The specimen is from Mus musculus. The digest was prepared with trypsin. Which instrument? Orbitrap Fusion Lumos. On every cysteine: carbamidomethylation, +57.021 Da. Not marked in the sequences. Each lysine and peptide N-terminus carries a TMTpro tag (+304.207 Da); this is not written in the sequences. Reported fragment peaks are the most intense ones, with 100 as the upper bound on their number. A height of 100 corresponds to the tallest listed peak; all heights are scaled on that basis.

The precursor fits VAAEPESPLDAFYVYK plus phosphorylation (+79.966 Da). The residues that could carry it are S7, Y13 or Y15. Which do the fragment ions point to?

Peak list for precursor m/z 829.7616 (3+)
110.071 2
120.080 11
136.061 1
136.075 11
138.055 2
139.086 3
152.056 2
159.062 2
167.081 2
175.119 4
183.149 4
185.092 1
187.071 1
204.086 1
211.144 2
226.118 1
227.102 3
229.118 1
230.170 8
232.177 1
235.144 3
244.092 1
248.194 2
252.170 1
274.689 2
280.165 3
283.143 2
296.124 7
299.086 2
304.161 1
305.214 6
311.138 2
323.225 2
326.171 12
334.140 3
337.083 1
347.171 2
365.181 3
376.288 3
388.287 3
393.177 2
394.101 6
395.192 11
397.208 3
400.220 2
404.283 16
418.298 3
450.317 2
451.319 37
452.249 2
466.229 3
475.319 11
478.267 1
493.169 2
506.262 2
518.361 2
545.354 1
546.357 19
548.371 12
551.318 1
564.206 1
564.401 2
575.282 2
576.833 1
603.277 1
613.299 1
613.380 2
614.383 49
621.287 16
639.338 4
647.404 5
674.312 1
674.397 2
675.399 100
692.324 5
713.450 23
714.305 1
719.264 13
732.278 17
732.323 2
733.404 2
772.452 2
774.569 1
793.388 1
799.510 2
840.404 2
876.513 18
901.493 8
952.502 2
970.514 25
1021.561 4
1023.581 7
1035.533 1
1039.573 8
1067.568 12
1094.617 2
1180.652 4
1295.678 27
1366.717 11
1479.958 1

Putting the modification on S7 matches y4 at 876.513, y5 at 1023.581 and y6 at 1094.617; putting it on Y13 does not. Checked against y2 at 614.383, y3 at 713.450 and y4 at 876.513: S7 fits, no fit for Y15. Localized to S7: VAAEPES[Phospho]PLDAFYVYK.

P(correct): 99%
Assignments: 120.080 immonium F; 136.075 immonium Y; 183.149 int PL-CO; 187.071 int DA; 211.144 int PL; 227.102 int EP; 229.118 int LD; 283.143 int FY-CO; 305.214 whole tag; 311.138 int FY; 326.171 int PLD; 334.140 int DAF; 376.288 a1; 394.101 int PES[Phospho]; 397.208 int PLDA; 404.283 b1; 451.319 y1; 475.319 b2; 493.169 int S[Phospho]PLD; 518.361 a3; 546.357 b3; 614.383 y2; 647.404 a4; 675.399 b4; 713.450 y3; 719.264 int PES[Phospho]PLD; 772.452 b5; 876.513 y4; 901.493 b6; 970.514 b7-H3PO4; 1023.581 y5; 1067.568 b8-H3PO4; 1094.617 y6; 1180.652 b9-H3PO4; 1295.678 b10-H3PO4; 1366.717 b11-H3PO4